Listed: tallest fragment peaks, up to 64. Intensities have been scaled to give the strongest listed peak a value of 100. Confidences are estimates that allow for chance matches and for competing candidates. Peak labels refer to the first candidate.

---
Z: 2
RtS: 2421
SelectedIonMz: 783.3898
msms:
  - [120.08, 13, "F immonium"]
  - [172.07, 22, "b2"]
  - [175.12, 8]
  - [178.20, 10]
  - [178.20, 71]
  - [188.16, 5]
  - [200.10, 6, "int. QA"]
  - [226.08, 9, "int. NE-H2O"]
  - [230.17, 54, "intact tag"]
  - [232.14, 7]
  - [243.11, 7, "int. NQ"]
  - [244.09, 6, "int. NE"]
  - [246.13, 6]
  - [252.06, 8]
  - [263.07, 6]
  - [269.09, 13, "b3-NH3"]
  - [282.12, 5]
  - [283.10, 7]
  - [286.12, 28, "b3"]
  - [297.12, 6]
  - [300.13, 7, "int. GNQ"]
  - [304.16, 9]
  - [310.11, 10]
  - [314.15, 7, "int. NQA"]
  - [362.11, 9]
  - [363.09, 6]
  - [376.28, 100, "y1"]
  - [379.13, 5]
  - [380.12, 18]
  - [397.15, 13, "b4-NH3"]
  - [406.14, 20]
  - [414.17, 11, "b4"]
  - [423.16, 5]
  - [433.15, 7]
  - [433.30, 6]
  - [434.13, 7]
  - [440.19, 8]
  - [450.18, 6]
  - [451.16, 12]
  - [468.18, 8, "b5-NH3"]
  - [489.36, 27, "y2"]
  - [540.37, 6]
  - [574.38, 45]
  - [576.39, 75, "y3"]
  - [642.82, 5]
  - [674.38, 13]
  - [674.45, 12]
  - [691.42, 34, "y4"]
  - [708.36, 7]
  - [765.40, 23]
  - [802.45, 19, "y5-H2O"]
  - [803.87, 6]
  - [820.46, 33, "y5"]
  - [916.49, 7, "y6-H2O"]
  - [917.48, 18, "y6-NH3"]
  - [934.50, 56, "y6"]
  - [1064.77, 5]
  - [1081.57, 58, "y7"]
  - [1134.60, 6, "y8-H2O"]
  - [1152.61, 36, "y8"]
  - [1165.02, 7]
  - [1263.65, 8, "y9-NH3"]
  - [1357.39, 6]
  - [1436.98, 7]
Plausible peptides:
1. NGNQAFNEDSLK[TMT6plex] [99%]
Theoretical neutral mass: 1564.7684 Da
Bonds covered: 10 of 11
Protein: Ragulator complex protein LAMTOR2 (Lamtor2, Q9JHS3)
Protein's organism: Mus musculus

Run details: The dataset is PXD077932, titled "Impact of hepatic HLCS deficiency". Taxon: Mus musculus. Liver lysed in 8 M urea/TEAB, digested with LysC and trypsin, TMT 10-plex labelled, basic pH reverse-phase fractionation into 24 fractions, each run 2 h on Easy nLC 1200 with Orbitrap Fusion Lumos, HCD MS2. The sample: run type: fraction series; material: liver; genotype: Hlcs floxed; time: 24 h fasted; tmt mix: eGFP-injected control and iCre-injected Hlcs liver knockout; fraction: 5. Peptides were produced with trypsin as the protease. Setup: Orbitrap Fusion Lumos, HCD.